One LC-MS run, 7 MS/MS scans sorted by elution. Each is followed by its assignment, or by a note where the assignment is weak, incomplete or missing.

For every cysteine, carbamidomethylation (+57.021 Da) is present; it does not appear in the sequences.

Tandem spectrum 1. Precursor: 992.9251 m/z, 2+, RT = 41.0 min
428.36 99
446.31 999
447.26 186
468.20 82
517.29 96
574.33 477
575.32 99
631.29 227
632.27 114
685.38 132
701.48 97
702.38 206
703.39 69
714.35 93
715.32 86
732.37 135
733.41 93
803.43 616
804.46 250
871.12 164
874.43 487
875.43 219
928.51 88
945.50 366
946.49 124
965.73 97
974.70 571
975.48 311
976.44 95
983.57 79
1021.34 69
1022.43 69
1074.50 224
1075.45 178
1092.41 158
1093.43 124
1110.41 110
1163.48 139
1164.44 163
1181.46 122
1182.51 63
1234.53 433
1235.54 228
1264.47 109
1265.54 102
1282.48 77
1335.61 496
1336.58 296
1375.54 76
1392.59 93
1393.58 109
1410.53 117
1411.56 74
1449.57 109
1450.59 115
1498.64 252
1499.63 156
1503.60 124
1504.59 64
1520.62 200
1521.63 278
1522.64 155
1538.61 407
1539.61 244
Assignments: nothing assigned
Suggested sequence: no reliable match

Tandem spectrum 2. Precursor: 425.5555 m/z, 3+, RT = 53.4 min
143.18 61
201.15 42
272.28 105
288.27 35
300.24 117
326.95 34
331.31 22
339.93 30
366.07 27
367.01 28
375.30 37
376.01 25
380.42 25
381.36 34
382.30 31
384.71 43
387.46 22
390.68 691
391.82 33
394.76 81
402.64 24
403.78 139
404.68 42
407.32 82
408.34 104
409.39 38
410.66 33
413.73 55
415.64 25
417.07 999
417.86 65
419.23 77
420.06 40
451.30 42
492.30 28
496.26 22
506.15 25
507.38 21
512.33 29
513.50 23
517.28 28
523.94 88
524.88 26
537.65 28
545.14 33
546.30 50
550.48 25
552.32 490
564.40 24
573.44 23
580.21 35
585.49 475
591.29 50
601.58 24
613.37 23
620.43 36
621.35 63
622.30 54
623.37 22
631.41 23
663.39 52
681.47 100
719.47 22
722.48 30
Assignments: nothing assigned
Suggested sequence: no peptide assigned

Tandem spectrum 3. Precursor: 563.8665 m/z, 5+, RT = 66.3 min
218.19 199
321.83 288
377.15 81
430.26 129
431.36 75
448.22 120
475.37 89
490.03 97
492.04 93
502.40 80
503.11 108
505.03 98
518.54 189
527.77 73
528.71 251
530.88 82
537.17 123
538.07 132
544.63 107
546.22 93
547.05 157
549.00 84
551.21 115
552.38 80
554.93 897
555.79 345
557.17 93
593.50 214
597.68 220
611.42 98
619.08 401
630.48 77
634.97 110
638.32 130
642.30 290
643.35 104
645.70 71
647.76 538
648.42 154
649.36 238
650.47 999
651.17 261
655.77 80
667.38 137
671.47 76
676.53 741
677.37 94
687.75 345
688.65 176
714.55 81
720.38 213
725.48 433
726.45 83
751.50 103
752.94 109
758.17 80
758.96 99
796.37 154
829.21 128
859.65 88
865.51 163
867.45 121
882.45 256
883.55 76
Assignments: nothing assigned
Suggested sequence: none found

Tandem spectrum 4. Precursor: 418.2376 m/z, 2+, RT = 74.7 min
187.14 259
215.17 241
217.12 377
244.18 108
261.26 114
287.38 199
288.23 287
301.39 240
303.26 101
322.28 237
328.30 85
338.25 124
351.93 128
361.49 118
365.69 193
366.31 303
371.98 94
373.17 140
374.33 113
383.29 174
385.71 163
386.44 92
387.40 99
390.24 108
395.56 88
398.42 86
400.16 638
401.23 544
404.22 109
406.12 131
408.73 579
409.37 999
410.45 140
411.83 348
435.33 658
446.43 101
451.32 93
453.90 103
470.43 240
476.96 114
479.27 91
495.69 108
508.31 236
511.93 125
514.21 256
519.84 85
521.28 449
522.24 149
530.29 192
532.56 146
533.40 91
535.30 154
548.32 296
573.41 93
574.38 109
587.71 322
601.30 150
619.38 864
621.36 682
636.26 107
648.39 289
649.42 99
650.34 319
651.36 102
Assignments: y2 at 322.28; y3 at 435.33; y4 at 548.32; y5 at 619.38; b2 at 217.12; b3 at 288.23; b5 at 514.21; b4-H2O at 383.29; precursor-H2O 2+ at 409.37
Suggested sequence: TDALLFR
Confidence in the match: 50%
Competing matches: other - 50%

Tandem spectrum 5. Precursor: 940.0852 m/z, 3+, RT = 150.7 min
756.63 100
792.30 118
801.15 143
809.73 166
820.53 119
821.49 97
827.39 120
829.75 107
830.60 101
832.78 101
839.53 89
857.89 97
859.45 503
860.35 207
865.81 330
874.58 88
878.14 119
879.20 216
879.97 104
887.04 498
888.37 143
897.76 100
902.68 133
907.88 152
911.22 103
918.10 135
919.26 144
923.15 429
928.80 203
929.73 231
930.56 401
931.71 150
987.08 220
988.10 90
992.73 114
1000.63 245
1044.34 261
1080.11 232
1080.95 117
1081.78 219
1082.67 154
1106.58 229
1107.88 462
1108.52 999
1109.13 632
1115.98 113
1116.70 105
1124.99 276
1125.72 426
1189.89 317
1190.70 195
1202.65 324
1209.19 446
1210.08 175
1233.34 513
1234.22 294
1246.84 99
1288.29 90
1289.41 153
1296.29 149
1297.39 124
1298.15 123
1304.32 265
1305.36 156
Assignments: nothing assigned
Suggested sequence: no peptide assigned

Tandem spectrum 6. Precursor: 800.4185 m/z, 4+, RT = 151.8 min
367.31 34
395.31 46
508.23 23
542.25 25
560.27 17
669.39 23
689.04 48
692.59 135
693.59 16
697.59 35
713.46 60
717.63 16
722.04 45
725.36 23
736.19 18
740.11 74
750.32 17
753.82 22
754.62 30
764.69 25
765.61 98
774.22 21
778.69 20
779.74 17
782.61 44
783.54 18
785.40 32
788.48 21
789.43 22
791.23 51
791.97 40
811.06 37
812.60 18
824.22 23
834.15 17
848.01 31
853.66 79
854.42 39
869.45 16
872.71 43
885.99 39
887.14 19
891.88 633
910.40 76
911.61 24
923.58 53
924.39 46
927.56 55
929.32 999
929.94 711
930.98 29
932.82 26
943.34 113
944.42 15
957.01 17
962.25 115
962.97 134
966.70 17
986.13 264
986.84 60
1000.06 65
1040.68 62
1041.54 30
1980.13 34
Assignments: nothing assigned
Suggested sequence: none found

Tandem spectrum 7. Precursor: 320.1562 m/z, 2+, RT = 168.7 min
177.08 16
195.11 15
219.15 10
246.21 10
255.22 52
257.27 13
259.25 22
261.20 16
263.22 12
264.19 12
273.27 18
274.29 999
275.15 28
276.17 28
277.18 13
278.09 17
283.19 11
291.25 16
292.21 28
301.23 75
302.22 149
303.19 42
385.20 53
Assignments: nothing assigned
Suggested sequence: no peptide assigned

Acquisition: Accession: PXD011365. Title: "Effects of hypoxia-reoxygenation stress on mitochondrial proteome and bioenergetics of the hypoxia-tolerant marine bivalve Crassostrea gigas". This one is from Magallana gigas. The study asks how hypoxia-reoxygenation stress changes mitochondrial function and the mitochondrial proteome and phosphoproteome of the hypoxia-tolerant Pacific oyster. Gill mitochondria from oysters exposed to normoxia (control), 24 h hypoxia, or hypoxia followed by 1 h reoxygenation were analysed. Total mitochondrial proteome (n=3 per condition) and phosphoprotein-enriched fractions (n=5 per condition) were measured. The digest was prepared with trypsin. Fragmentation = CID. Fragment m/z values are accurate only to about 0.5.